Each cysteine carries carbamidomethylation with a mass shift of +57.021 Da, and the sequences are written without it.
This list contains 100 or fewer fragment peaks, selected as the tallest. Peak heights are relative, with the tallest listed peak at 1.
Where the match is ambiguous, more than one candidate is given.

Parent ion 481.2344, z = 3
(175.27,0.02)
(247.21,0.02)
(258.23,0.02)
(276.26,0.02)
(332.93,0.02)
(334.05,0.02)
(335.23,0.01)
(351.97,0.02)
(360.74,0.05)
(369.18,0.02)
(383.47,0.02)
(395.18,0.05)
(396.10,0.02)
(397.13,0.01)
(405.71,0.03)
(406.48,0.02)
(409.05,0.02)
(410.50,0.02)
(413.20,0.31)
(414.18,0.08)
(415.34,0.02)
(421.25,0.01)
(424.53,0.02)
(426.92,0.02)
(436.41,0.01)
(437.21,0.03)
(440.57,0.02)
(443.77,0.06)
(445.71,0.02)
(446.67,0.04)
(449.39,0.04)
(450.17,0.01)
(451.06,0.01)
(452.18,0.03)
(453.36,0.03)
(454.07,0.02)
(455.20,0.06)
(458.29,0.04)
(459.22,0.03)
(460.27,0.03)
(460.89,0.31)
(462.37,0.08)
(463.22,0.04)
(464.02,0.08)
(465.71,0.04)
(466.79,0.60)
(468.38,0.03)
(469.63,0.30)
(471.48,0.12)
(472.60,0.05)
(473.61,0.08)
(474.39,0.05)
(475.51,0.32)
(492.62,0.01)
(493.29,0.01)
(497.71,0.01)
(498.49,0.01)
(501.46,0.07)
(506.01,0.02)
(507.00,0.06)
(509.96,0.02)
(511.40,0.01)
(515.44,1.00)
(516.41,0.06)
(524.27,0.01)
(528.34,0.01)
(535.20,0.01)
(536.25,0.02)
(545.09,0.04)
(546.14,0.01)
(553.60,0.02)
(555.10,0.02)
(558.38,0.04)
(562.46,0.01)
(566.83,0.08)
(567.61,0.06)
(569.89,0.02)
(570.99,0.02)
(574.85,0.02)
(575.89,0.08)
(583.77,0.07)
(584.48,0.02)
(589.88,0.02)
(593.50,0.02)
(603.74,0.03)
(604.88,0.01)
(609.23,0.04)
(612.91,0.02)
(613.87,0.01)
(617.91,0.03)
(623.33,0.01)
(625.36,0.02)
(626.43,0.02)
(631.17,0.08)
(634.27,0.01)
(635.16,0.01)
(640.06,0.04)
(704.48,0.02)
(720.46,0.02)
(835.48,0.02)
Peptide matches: {"GSVVKLS[+79.9663]DYHTR": "moderate, 80%", "GS[+79.9663]VVKLSDYHTR": "very low, 10%"}
The doubt is over which residue is modified.
Protein's organism: Mus musculus
Precursor neutral mass: 1440.681 Da
Matched peaks (best match): [(413.20, "y3 +HTR"), (471.48, "b5"), (584.48, "b6 +L"), (515.44, "b9 2+ +S[+79.9663]DY"), (583.77, "b10 2+ +H"), (395.18, "y3-H2O"), (437.21, "y7-H3PO4 2+"), (475.51, "precursor-H2O 3+"), (396.10, "y3-H2O isotope"), (414.18, "y3 isotope")]

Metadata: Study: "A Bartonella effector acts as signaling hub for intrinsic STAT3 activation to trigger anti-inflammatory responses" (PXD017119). Taxonomy: Mus musculus. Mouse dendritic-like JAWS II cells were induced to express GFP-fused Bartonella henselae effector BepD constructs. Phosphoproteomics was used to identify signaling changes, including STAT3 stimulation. The sample: strain: JAWS II; extract: TiO2 phosphopeptide enrichment. Instrument = LTQ Orbitrap Elite. MS2 resolution: low (0.5 m/z tolerance).